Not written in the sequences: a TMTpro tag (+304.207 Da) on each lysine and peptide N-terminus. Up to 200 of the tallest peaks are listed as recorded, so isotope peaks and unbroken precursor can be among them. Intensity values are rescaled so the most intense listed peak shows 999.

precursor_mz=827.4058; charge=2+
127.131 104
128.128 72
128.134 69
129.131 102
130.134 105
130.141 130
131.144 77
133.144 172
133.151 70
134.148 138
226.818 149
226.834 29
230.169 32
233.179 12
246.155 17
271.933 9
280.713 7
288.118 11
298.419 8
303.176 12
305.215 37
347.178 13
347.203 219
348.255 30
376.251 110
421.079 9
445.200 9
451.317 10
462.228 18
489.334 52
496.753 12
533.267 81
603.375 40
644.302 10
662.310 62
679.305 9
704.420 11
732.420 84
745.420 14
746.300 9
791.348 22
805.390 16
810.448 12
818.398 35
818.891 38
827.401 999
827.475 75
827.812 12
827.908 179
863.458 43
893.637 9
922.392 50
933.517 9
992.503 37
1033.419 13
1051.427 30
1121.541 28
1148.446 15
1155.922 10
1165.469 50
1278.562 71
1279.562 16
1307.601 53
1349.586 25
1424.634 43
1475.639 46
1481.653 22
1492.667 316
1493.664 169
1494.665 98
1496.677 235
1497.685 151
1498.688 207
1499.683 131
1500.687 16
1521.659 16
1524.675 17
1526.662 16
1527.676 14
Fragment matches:
- reporter ion, 127.131
- reporter ion, 128.128
- reporter ion, 128.134
- reporter ion, 129.131
- reporter ion, 130.134
- reporter ion, 130.141
- reporter ion, 131.144
- reporter ion, 133.144
- reporter ion, 133.151
- reporter ion, 134.148
- y2, 246.155
- internal ADT, 288.118
- whole tag, 305.215
- y3, 347.203
- a1, 348.255
- b1, 376.251
- y4-NH3, 445.200
- y4, 462.228
- b2, 489.334
- y5, 533.267
- b3, 603.375
- y6-H2O, 644.302
- y6, 662.310
- a4, 704.420
- b4, 732.420
- y7, 791.348
- prec-H2O 2+, 818.398
- prec-NH3 2+, 818.891
- prec 2+, 827.401
- prec 2+ iso1, 827.908
- b5, 863.458
- y8, 922.392
- b6, 992.503
- y9-H2O, 1033.419
- y9, 1051.427
- b7, 1121.541
- y10-NH3, 1148.446
- y10, 1165.469
- y11, 1278.562
- y11 iso1, 1279.562
- b9, 1307.601
Leading candidate: ALNEMEEADTAR
Assignment confidence: high
Close rivals: none close
Mods: only the fixed ones | Calculated mass: 1652.8000 Da | Precursor error: -1.8 ppm | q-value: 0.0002 | Source protein: Putative soluble lytic transglycosylase (mltE, Q6MNV6) | Order taken from the database: A11-R12

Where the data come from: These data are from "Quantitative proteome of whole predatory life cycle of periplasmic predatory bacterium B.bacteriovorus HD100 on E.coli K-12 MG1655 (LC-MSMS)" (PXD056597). Organism(s): Bdellovibrio bacteriovorus HD100. Sample details: strain: HD100 and K-12 MG1655; material: cell pellet; genotype: wild type; medium: Ca/HEPES buffer. The protein sample was treated with trypsin for digestion. The experiment used Orbitrap Fusion Lumos as its mass spectrometer.